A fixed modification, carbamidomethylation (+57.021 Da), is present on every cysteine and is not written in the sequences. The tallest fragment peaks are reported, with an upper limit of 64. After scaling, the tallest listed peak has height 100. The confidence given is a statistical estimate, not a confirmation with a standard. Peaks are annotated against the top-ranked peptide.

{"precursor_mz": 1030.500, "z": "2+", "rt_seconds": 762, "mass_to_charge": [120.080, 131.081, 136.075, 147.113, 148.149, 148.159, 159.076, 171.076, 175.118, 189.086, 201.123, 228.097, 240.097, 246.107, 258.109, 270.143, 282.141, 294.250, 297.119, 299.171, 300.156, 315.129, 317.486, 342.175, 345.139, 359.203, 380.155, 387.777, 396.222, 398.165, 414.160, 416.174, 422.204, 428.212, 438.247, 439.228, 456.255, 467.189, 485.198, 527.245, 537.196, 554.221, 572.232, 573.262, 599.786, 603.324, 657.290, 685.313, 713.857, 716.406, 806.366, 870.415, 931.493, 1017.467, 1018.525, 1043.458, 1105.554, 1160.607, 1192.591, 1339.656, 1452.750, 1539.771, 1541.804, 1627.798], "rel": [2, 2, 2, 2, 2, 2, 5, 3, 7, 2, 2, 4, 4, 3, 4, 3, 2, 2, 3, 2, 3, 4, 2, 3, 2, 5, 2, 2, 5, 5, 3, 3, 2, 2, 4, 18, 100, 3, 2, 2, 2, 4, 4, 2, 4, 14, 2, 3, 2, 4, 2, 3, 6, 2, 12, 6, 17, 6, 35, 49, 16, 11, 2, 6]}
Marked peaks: 175.118 is y1 +R, 359.203 is y3 +PS, 456.255 is y4 +P, 603.324 is y5 +F, 716.406 is y6 +L, 931.493 is y8 +SQ, 1018.525 is y9 +S, 1105.554 is y10 +S, 1192.591 is y11 +S, 1339.656 is y12 +F, 1452.750 is y13 +L, 1539.771 is y14 +S, 159.076 is b2 +SA, 246.107 is b3 +S, 342.175 is y3-NH3, 438.247 is y4-H2O, 439.228 is y4-NH3, 228.097 is b3-H2O, 315.129 is b4-H2O, 416.174 is b5-H2O, 131.081 is a2, 171.076 is int(ST-H2O), 189.086 is int(ST), 201.123 is int(SL), 282.141 is int(PPS), 120.080 is imm F
Possible identities:
#1 SASSTSSLFSSSSQLFPPSR	99%
Formula: C88H138N24O33
Cleavages seen: 14 of 19
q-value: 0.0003
Precursor neutral mass: 2058.985 Da
Order taken from the database: S1-A2, S4-S6, S13-Q14, P18-S19

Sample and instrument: The proteins were cleaved with trypsin. The instrument in this experiment was Orbitrap Fusion Lumos.